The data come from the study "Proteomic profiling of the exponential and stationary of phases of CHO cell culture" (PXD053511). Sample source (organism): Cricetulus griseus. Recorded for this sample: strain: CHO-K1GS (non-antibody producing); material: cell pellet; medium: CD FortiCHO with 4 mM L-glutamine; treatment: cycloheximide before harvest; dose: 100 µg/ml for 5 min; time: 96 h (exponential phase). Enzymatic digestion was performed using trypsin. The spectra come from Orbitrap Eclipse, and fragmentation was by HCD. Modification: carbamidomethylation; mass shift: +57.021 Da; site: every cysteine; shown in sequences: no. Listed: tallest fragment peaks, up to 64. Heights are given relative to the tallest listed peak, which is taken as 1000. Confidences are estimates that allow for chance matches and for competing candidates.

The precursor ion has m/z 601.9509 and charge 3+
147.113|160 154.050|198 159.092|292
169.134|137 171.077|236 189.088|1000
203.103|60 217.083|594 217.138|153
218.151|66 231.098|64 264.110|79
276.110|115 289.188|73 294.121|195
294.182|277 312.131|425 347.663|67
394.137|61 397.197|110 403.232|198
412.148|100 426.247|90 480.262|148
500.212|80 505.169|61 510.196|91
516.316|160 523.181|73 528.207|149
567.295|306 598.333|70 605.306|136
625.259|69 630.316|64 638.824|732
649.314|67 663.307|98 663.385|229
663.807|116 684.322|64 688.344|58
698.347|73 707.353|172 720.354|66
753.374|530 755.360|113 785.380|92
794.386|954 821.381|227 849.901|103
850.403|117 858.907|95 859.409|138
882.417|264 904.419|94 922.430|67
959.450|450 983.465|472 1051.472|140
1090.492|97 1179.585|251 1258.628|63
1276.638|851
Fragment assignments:
  147.113 y(1) +K
  294.182 y(2) +F
  480.262 y(3) +W
  567.295 y(4) +S
  753.374 y(5) +W
  882.417 y(6) +E
  983.465 y(7) +T
  1179.585 y(9) +PV
  1276.638 y(10) +P
  638.824 y(10)^2+
  707.353 y(11)^2+ +H
  794.386 y(13)^2+ +SS
  858.907 y(14)^2+ +E
  217.083 b(2) +SE
  528.207 b(5) +SSH
  625.259 b(6) +P
  821.381 b(8) +PV
  922.430 b(9) +T
  1051.472 b(10) +E
  1258.628 y(10)-H2O
  630.316 y(10)-NH3^2+
  698.347 y(11)-H2O^2+
  785.380 y(13)-H2O^2+
  849.901 y(14)-H2O^2+
  510.196 b(5)-H2O
  904.419 b(9)-H2O
  189.088 a(2)
  500.212 a(5)
  203.103 int(TE-CO)
  231.098 int(TE)
  294.121 int(SSH-H2O)
  312.131 int(SSH)
  159.092 Imm-W
  850.403 y(14)-H2O^2+ isotope
  859.409 y(14)^2+ isotope
Hits:
1. SESSHPPVTEWSWFK - high
Calculated mass: 1802.8264 Da
Share of listed intensity explained: 73%
Cleavages seen: 12 of 14
Precursor neutral mass: 1802.831 Da
Probably mixed in: LMGFASFDSTK (2+), giving y(6) 684.322, y(7) 755.360, y(9) 959.450, y(10) 1090.492